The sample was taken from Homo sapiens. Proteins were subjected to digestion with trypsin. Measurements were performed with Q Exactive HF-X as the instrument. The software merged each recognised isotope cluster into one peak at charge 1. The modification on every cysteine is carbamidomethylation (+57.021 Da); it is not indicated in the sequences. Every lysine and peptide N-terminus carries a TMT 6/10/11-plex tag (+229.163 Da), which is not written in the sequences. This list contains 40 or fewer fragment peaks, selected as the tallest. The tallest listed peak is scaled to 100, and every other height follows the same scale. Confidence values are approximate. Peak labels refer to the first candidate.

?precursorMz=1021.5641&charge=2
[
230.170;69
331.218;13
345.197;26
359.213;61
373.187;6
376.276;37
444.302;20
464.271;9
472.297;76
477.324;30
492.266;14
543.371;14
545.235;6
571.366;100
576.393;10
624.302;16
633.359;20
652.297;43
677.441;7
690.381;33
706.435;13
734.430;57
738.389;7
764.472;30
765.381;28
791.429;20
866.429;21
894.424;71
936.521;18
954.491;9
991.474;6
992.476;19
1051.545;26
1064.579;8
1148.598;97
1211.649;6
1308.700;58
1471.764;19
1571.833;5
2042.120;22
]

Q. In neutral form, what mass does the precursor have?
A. 2041.114 Da, i.e. (m/z − 1.00728) × 2.

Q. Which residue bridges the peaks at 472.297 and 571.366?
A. A gap of 99.069 fits valine (V), residue mass 99.068.

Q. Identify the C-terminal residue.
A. Lysine, symbol K.

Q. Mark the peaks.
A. 376.276: y1, 477.324: y2, 576.393: y3, 677.441: y4, 764.472: y5, 936.521: y7, 1064.579: y8, 1211.649: y9, 1308.700: y10, 1471.764: y11, 359.213: b1, 472.297: b2, 571.366: b3, 734.430: b4, 331.218: a1, 444.302: a2, 543.371: a3, 706.435: a4, 2042.120: precursor, 373.187: int PFQ, 545.235: int PFQGD, 230.170: whole tag

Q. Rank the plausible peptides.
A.
  EIVYPFQGDSTVTK (confidence 0.99)